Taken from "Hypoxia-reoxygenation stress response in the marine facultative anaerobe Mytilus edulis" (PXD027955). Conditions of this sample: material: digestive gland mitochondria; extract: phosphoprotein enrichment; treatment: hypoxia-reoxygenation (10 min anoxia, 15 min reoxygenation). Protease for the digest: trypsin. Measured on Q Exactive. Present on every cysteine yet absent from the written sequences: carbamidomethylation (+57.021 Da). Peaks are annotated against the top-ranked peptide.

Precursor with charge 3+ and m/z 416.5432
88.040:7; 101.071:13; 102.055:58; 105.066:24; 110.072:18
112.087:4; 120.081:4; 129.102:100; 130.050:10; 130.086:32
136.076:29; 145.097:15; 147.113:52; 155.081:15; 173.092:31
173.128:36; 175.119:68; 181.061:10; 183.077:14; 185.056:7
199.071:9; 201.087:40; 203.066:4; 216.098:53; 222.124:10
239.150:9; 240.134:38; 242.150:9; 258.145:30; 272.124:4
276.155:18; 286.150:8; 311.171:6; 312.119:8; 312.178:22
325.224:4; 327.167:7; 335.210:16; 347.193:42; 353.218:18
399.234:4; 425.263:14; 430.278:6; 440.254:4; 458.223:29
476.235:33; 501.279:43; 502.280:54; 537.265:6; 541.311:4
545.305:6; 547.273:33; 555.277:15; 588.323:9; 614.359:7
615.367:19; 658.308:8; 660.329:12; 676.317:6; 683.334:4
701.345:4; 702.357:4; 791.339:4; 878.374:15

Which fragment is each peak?
y1	147.11
y2	276.16
y3	347.19
y4	476.24
y5	547.27
y6	676.32
y7	791.34
y8	878.37
b6	701.35
y1-H2O	129.10
y1-NH3	130.09
y2-H2O	258.15
y4-H2O	458.22
y6-H2O	658.31
b2-H2O	239.15
b2-NH3	240.13
b2-H2O++	120.08
b3-NH3	353.22
b4-NH3	440.25
b5-NH3	555.28
b6-H2O	683.33
a1	101.07
int(AEA)	272.12
imm(D)	88.04
imm(E)	102.06

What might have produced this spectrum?
QKISDEAEAEK
Confidence: high

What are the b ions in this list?
b6.

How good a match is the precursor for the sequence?
A theoretical m/z of 416.5420 puts the error at +2.9 ppm.

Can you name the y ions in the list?
y1, y2, y3, y4, y5, y6, y7 and y8.